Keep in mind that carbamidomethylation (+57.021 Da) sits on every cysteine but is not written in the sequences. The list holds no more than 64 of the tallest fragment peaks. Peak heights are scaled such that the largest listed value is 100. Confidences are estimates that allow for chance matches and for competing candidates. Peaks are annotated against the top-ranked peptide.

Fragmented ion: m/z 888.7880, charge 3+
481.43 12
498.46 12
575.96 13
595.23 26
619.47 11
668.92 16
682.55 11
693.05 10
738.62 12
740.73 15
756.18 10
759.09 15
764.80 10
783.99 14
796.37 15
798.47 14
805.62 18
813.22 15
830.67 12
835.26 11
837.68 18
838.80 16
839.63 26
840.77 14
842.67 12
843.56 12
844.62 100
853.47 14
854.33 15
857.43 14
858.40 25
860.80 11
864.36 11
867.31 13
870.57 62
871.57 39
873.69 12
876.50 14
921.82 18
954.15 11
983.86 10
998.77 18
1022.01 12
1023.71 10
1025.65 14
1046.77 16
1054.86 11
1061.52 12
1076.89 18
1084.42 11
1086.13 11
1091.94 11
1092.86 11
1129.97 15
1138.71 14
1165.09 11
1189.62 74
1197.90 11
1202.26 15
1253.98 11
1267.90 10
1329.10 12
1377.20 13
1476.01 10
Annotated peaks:
844.62	b15++
1189.62	y11
839.63	b7
805.62	y15++
1046.77	b19++
668.92	y12++
1138.71	b21++
840.77	b7 isotope
738.62	b13++
830.67	y8
481.43	b4-NH3
498.46	b4
1084.42	y20++
1476.01	b13
Best match: VVYK(+8)EIVSEGTDFPDFDAALAAYK(+8)
Posterior probability: 85%
Competing matches: none
Chemical formula: C111[13C]12H182N22[15N]4O39; Precursor error: +3.0 ppm; Intensity explained: 32%; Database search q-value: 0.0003; Species: Staphylococcus aureus; Observed mass: 2663.342 Da

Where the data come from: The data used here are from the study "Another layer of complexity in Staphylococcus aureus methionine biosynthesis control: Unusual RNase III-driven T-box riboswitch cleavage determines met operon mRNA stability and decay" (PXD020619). Sample organism: Staphylococcus aureus subsp. aureus str. Newman. Proteolytic enzyme: trypsin. The data were collected using CID fragmentation. MS2 resolution: low (0.5 m/z tolerance).